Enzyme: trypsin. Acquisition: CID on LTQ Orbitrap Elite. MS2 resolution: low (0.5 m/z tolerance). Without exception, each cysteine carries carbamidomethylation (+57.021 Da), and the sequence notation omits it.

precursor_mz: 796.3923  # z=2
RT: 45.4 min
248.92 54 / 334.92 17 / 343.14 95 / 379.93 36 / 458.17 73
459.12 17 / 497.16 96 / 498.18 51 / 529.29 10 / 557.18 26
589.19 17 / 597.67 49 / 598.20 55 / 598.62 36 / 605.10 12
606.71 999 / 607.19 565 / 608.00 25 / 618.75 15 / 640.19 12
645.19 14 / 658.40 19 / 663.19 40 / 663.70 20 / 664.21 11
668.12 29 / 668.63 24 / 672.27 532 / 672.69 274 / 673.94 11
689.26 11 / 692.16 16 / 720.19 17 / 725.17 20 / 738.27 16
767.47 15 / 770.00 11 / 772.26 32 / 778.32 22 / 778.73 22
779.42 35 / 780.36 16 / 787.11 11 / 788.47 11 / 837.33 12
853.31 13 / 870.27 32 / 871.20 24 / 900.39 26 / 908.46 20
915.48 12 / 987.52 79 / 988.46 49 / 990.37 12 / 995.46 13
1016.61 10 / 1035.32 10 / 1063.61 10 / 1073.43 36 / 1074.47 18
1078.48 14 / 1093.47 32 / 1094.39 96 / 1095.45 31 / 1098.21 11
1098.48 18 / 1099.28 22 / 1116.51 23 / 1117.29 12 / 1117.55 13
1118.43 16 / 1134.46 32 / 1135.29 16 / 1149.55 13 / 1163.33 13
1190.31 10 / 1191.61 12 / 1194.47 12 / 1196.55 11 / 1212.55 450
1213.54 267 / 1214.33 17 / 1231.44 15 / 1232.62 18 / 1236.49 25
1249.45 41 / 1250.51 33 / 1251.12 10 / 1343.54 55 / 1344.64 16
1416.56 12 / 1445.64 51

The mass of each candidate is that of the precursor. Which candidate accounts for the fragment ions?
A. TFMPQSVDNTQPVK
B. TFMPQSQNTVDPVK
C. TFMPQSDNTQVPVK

Answer: B, TFMPQSQNTVDPVK. Count the b and y ions that match: 13 for A, 19 for B and 13 for C.

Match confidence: 0.99
Ion assignments: 248.92 -> b2+, 343.14 -> y3+, 379.93 -> b3+, 458.17 -> y4+, 557.18 -> y5+, 606.71 -> y11++, 672.27 -> y12++, 772.26 -> y7+, 900.39 -> y8+, 987.52 -> y9+, 988.46 -> y9+ isotope, 1116.51 -> b10-H2O+, 1134.46 -> b10+, 1135.29 -> b10+ isotope, 1212.55 -> y11+, 1213.54 -> y11+ isotope, 1249.45 -> b11+, 1250.51 -> b11+ isotope, 1343.54 -> y12+, 1344.64 -> y12+ isotope, 1445.64 -> b13+